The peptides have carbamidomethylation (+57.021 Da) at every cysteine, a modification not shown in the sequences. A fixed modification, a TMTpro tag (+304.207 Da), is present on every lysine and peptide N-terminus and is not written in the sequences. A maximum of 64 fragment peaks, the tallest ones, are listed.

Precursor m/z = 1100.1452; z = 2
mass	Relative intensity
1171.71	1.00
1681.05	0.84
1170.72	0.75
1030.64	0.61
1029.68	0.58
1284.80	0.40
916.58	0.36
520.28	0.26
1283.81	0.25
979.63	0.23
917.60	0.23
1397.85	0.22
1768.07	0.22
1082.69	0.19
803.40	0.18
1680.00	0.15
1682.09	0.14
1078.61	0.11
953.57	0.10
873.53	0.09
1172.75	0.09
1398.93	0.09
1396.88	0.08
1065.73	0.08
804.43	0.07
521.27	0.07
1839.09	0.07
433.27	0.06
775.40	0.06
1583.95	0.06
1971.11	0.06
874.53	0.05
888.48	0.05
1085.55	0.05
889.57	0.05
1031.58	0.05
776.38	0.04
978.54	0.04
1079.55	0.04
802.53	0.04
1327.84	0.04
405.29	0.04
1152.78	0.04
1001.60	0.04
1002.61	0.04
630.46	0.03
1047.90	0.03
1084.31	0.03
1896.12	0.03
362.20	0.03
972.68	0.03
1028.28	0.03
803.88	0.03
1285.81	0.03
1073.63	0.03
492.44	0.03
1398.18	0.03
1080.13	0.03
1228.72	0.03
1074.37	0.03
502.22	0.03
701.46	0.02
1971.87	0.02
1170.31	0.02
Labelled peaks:
362.20  b1
405.29  a2
433.27  b2
492.44  a3
502.22  b3-H2O
520.28  b3
521.27  b3 isotope
630.46  y6
701.46  y7
775.40  a5
802.53  y8
803.40  b5
873.53  y9
874.53  y9 isotope
888.48  a6
916.58  b6
917.60  b6 isotope
972.68  y10
1001.60  a7
1029.68  b7
1073.63  y11
1152.78  y12-H2O
1170.72  y12
1283.81  y13
1396.88  y14
1397.85  b11
1680.00  y16
Hits:
  GASPWLLPTVATAALSLAR [high, 99%]
Mods: only the fixed ones
Chemical formula: C95[13C]7H168N24[15N]2O27
Precursor mass error: +0.5 ppm
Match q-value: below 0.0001
Protein's organism: Streptomyces formicae
Observed mass: 2198.276 Da
Stretches of unproven order: P4-W5, A14-R19

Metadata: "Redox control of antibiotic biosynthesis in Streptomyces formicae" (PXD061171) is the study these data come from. Source organism: Streptomyces formicae. Recorded for this sample: material: whole-cell biomass; medium: SFM agar; time: 5 days growth. For digestion, trypsin was used. Instrument = Orbitrap Eclipse; fragmentation = CID. Fragments were measured at unit resolution, so match them within 0.5 m/z.